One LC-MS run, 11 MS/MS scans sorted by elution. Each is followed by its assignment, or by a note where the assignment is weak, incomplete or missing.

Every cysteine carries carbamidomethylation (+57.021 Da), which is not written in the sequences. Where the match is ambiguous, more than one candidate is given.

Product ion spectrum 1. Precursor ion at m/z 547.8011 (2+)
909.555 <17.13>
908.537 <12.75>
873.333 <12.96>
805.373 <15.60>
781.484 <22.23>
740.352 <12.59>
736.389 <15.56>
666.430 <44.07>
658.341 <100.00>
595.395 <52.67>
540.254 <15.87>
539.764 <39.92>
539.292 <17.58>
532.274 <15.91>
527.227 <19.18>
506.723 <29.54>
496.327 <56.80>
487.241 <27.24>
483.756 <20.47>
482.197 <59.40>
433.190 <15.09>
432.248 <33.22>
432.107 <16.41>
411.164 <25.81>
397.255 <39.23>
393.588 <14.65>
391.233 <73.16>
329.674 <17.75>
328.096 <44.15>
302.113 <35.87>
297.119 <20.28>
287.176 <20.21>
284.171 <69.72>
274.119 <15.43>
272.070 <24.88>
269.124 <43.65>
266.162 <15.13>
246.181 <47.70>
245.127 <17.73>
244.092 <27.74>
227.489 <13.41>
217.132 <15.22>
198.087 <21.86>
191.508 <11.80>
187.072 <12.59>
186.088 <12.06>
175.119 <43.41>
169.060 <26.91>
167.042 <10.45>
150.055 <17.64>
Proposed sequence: EGGANAVVLHK [confident]
Backbone bonds with an ion: 7 of 10 | Protein: 2-amino-3,7-dideoxy-D-threo-hept-6-ulosonate synthase (aroA', O67506) | Location: 49-59 | Species: Aquifex aeolicus
Annotation:
169.060	b2-H2O
186.088	internal GGA
187.072	b2
244.092	b3
266.162	y2-H2O
284.171	y2
297.119	b4-H2O
397.255	y3
411.164	b5-H2O
482.197	b6-H2O
496.327	y4
539.292	prec-NH3^2
595.395	y5
666.430	y6
908.537	y9

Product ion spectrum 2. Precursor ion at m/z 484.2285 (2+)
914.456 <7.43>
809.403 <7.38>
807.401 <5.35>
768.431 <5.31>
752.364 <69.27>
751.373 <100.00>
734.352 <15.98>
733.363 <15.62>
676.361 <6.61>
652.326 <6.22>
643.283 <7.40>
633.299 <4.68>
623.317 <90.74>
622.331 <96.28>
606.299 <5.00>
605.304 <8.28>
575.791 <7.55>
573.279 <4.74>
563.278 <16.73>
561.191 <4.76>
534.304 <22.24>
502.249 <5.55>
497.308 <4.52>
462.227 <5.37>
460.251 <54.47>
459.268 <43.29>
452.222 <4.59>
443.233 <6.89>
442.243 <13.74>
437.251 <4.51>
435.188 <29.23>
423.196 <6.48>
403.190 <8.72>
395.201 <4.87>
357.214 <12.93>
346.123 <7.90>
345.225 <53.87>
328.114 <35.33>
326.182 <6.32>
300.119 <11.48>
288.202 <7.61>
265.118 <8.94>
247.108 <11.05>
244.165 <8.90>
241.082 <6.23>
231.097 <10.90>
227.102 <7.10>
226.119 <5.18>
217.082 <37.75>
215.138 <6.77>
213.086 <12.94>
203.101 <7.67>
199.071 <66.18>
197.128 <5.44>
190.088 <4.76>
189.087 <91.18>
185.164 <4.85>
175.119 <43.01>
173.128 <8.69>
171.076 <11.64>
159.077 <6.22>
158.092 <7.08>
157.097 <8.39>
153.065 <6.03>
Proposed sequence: DTEYNGIR [confident]
Backbone bonds with an ion: 6 of 7 | Protein: Flagellin (flaA, O67803) | Location: 129-136 | Species: Aquifex aeolicus
Annotation:
158.092	y1-NH3
175.119	y1
189.087	a2
199.071	b2-H2O
203.101	internal TE-CO
213.086	internal TE-H2O
217.082	b2
231.097	internal TE
288.202	y2
328.114	b3-H2O
345.225	y3
346.123	b3
442.243	y4-NH3
459.268	y4
605.304	y5-NH3
622.331	y5
733.363	y6-H2O
734.352	y6-NH3
751.373	y6

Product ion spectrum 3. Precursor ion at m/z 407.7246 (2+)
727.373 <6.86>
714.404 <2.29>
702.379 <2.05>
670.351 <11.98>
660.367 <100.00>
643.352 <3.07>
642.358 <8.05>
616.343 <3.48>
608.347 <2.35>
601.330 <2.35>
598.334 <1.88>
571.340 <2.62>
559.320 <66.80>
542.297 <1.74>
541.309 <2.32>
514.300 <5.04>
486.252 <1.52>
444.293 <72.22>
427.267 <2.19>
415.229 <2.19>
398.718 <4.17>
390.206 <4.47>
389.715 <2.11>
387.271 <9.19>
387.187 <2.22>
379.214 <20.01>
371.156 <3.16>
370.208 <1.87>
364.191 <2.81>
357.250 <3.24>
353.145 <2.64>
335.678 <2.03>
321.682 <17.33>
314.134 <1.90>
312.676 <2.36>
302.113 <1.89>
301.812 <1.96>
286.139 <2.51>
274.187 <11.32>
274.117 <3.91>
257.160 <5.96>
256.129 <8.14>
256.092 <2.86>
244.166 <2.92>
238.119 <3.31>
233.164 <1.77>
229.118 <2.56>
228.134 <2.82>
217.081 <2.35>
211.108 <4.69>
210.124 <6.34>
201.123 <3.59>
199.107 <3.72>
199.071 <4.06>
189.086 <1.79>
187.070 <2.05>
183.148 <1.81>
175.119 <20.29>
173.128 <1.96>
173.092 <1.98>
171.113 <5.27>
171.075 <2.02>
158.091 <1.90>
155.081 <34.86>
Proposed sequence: GPTDGLVR [confident]
Backbone bonds with an ion: 7 of 7 | Protein: ATP synthase subunit beta (atpD, O67828) | Location: 71-78 | Species: Aquifex aeolicus
Annotation:
155.081	b2
158.091	y1-NH3
171.113	internal GL
175.119	y1
189.086	internal TD-CO
199.071	internal TD-H2O
199.107	internal PT
217.081	internal TD
228.134	a3
238.119	b3-H2O
256.129	b3
257.160	y2-NH3
274.187	y2
286.139	internal DGL
314.134	internal PTD
321.682	y6-H2O^2
353.145	b4-H2O
370.208	y7-H2O^2
371.156	b4
379.214	y7^2
387.187	internal TDGL
387.271	y3
398.718	prec-H2O^2
427.267	y4-NH3
444.293	y4
541.309	y5-H2O
542.297	y5-NH3
559.320	y5
642.358	y6-H2O
660.367	y6

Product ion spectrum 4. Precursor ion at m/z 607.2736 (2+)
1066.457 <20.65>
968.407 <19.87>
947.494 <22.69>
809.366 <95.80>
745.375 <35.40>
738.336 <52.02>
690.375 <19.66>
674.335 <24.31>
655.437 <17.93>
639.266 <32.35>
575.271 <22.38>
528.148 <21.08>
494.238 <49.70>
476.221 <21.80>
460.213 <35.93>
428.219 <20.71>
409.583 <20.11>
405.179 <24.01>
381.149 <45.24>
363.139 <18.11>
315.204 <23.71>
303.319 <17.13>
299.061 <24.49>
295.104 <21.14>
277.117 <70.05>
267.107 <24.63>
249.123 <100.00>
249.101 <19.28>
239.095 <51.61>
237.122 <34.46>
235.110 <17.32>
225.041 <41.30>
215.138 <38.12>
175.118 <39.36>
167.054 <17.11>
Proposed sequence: FEQAVEM[Oxidation]SEK [confident]
Backbone bonds with an ion: 5 of 9 | Protein: Small ribosomal subunit protein uS2 (rpsB, O67809) | Location: 253-262 | Species: Aquifex aeolicus
Annotation:
249.123	a2
277.117	b2
405.179	b3
460.213	y8-H2O^2
476.221	b4
575.271	b5
639.266	y5
674.335	y6-CH4SO
738.336	y6
745.375	y7-CH4SO
809.366	y7
1066.457	y9

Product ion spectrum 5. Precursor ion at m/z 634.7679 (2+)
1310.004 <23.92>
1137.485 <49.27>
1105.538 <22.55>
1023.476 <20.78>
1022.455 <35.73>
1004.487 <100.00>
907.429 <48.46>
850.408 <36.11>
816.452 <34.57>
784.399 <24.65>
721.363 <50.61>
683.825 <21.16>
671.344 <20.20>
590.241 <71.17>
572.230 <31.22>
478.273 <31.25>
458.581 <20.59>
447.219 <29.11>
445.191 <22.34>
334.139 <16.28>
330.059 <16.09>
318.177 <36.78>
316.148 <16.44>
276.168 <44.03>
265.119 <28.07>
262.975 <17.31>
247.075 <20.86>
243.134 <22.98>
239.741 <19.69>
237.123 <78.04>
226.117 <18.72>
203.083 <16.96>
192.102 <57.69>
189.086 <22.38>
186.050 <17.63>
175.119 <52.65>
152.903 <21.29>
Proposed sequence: MDDGENEGFVR [fairly confident]
Backbone bonds with an ion: 7 of 10 | Protein: Dihydrolipoyl dehydrogenase (lpdA, O66945) | Location: 383-393 | Species: Aquifex aeolicus
Annotation:
175.119	y1
247.075	b2
334.139	internal EGF
478.273	y4
721.363	y6
850.408	y7
907.429	y8
1022.455	y9
1137.485	y10

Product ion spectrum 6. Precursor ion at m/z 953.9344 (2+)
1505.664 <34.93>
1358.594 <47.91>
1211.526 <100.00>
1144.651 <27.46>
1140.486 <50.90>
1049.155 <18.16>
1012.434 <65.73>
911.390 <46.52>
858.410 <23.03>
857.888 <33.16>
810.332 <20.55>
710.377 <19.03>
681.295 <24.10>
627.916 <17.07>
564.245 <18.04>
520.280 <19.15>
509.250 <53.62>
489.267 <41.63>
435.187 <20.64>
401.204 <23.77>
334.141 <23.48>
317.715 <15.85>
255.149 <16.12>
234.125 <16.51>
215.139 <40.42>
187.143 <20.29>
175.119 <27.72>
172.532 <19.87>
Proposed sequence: ITGEFFAQTTEGDGNYR picked at isotope +1 [confident]
Backbone bonds with an ion: 11 of 16 | Protein: Activator of (R)-2-hydroxyglutaryl-CoA dehydratase (aq_276, O66632) | Location: 216-232 | Species: Aquifex aeolicus
Annotation:
175.119	y1
187.143	a2
215.139	b2
334.141	internal GEF
401.204	b4
435.187	internal TGEF
509.250	y4
681.295	y6
810.332	y7
911.390	y8
1012.434	y9
1140.486	y10
1211.526	y11
1358.594	y12
1505.664	y13

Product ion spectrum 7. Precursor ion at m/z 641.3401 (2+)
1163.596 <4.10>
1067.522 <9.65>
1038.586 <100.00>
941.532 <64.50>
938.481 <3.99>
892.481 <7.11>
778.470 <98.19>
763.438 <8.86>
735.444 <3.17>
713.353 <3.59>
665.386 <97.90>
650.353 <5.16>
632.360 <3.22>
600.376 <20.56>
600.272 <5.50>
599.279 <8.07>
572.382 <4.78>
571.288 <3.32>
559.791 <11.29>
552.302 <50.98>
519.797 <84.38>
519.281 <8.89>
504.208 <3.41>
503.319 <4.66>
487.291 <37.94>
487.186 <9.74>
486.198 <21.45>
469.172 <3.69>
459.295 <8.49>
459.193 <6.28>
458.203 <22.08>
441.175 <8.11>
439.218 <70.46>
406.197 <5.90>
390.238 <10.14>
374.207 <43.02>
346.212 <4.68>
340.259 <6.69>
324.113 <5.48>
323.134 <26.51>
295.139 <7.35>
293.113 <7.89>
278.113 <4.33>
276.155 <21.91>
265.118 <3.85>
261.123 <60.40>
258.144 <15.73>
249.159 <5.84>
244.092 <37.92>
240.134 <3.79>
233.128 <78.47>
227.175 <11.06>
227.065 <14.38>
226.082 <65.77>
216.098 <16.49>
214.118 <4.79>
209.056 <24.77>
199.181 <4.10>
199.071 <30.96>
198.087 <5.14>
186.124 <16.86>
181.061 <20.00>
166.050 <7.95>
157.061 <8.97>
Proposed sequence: ENPYILIYEK [confident]
Backbone bonds with an ion: 7 of 9 | Protein: Chaperonin GroEL (groEL, O67943) | Location: 216-225 | Species: Aquifex aeolicus
Annotation:
199.181	internal IL-CO
216.098	a2
226.082	b2-H2O
227.065	b2-NH3
227.175	internal IL
233.128	internal PY-CO
244.092	b2
258.144	y2-H2O
261.123	internal PY
265.118	internal YE-CO
276.155	y2
293.113	internal YE
323.134	b3-H2O
340.259	internal ILI
374.207	internal PYI
390.238	internal YIL
406.197	internal IYE
439.218	y3
486.198	b4-H2O
487.186	b4-NH3
487.291	internal PYIL
503.319	internal YILI
504.208	b4
519.281	internal LIYE
519.797	y8^2
552.302	y4
599.279	b5-H2O
600.272	b5-NH3
600.376	internal PYILI
665.386	y5
713.353	b6-NH3
763.438	internal PYILIY
778.470	y6
941.532	y7
1038.586	y8

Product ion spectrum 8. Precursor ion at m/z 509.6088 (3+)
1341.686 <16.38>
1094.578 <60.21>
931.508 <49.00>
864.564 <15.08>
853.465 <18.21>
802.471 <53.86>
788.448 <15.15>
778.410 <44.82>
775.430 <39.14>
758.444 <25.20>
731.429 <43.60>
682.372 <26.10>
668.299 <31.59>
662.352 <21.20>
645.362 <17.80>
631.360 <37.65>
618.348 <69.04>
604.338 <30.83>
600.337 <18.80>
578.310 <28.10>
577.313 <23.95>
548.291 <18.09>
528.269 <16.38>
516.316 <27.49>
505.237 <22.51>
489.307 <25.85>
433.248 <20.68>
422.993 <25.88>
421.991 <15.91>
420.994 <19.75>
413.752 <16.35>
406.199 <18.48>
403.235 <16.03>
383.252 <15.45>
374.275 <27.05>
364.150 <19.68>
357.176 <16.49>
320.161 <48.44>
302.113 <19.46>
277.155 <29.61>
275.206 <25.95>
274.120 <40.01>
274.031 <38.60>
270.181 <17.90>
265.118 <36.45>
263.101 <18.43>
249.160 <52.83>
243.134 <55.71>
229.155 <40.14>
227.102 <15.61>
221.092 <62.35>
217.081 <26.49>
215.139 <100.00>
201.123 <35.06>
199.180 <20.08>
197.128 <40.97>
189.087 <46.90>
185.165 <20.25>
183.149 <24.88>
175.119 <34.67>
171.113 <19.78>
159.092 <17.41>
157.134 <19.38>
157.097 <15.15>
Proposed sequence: YGVIYEAIEDVKK [confident]
Backbone bonds with an ion: 11 of 12 | Protein: Translation initiation factor IF-2 (infB, O67825) | Location: 684-696 | Species: Aquifex aeolicus
Annotation:
221.092	b2
270.181	internal GVI
275.206	y2
320.161	b3
364.150	internal YEA
374.275	y3
406.199	internal IYE
433.248	b4
489.307	y4
600.337	y5-H2O
604.338	y10^2
618.348	y5
645.362	y11-NH3^2
682.372	y12^2
731.429	y6
802.471	y7
931.508	y8
1094.578	y9

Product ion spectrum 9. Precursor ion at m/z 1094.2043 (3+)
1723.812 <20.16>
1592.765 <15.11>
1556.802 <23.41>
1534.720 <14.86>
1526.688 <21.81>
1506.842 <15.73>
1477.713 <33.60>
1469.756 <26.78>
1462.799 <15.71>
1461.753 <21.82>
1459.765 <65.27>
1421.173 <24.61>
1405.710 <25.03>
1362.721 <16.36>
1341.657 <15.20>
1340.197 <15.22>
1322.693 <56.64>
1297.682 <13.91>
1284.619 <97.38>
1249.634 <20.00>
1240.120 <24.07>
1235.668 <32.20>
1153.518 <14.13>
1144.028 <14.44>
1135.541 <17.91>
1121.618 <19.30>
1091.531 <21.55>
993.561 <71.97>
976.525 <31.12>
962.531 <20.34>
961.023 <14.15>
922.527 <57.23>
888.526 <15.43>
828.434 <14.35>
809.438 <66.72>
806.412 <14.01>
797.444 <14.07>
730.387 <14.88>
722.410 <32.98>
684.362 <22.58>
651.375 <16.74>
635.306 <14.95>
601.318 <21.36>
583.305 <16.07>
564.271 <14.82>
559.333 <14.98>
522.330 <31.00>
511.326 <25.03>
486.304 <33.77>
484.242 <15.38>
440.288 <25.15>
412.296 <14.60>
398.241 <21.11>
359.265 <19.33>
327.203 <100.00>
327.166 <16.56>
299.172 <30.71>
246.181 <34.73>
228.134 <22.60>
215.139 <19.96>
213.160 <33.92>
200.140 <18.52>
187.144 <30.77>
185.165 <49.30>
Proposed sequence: LVNLAAAEGHPASVM[Oxidation]DMSFSNQALSAEYIVK picked at isotope +1 [leaning] or LVNLAAAEGHPASVMDM[Oxidation]SFSNQALSAEYIVK picked at isotope +1 [doubtful]
Protein: Adenosylhomocysteinase (ahcY, O67240) | Location: 338-368 | Species: Aquifex aeolicus
Annotation (best match):
185.165	a2
200.140	internal NL-CO
213.160	b2
228.134	internal NL
246.181	y2
299.172	internal NLA
327.203	b3
359.265	y3
398.241	internal VNLA
440.288	b4
511.326	b5
522.330	y4
651.375	y5
722.410	y6
809.438	y7
922.527	y8
976.525	b10
993.561	y9
1121.618	y10
1144.028	b22^2
1235.668	y11
1322.693	y12
1469.756	y13
1556.802	y14
1592.765	b16
1723.812	b17

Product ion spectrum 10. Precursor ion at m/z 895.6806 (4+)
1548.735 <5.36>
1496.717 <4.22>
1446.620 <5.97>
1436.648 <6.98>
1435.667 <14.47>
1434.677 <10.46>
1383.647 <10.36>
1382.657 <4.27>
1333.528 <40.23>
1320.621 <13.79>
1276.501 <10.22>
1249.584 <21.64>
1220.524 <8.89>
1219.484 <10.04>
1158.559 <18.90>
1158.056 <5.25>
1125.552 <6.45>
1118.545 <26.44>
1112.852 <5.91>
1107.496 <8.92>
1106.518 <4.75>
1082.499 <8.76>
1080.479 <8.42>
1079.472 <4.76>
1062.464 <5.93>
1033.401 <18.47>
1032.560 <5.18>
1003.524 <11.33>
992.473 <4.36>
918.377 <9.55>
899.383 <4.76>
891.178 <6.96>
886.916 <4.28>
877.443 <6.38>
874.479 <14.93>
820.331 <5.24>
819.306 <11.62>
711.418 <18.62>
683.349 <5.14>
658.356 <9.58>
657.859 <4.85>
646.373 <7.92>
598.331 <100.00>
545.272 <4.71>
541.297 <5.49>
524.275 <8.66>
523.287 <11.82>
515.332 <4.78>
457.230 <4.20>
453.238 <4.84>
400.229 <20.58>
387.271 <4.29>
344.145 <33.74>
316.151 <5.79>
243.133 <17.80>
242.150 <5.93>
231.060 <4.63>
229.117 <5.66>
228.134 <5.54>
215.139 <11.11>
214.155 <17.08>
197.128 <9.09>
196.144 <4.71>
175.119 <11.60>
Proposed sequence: QIVEEEKENYPDVELEHLYIDN[Deamidated]CAMQLVR picked at isotope +2 [leaning]
Annotation:
175.119	y1
214.155	a2
242.150	b2
387.271	y3
453.238	b4-NH3
515.332	y4
545.272	y13^3
646.373	y5
877.443	y7
992.473	y8
1082.499	b9-NH3
1107.496	y9
1112.852	y27^3
1158.559	y19^2
1383.647	y11
1496.717	y12

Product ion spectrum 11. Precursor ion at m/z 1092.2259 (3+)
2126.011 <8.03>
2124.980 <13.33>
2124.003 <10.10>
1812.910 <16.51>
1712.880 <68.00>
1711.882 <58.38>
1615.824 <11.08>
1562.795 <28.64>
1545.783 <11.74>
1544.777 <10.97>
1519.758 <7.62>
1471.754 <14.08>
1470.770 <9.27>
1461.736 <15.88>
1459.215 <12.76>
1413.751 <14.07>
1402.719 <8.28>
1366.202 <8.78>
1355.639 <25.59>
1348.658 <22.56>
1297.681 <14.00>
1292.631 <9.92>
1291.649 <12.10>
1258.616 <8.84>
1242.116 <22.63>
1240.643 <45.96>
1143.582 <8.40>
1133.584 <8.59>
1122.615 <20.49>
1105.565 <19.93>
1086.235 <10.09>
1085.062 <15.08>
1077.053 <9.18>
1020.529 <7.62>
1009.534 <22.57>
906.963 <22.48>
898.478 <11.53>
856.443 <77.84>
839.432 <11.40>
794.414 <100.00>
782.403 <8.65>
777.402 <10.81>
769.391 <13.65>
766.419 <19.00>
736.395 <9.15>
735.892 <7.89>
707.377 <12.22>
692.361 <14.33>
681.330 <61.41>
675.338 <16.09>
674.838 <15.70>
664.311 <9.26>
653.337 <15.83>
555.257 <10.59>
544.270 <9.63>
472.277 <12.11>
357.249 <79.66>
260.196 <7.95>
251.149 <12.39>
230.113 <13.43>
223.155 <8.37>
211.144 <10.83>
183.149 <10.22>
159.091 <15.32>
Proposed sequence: NSATGLHIPVDWGITPGSGPGHLGLFGYDPIK picked at isotope +1 [confident]
Backbone bonds with an ion: 17 of 31 | Protein: Probable 2,3-bisphosphoglycerate-independent phosphoglycerate mutase (apgM, O66820) | Location: 49-80 | Species: Aquifex aeolicus
Annotation:
159.091	W immonium
183.149	internal IP-CO
211.144	internal IP
223.155	internal LH-CO
230.113	internal ATG
251.149	internal LH
260.196	y2
357.249	y3
472.277	y4
544.270	b6
555.257	internal PVDWG
653.337	a7
664.311	b7-NH3
674.838	b13^2
675.338	y6-NH3
681.330	b7
692.361	y6
707.377	y13^2
735.892	y14^2
736.395	y14^2+i
766.419	a8
794.414	b8
839.432	y7
856.443	y17^2
906.963	y18^2
1009.534	y9
1085.062	y21^2
1105.565	b11
1122.615	y10
1240.643	y24^2
1291.649	b12
1348.658	b13
1413.751	y13
1459.215	b29^2
1461.736	b14
1470.770	y14
1544.777	b15-H2O
1545.783	b15-NH3
1562.795	b15
1711.882	y17
1712.880	y17+i
1812.910	y18

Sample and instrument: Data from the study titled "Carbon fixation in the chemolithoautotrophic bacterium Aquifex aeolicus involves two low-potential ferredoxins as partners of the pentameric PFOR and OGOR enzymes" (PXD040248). The material is from Aquifex aeolicus. Sample details: strain: VF5; material: cells; medium: SME mineral medium with thiosulfate under H2/CO2; time: late exponential phase; extract: total protein extract (5% SDS), S-Trap digestion. Proteolysis: trypsin. Run on Q Exactive, fragmented with HCD.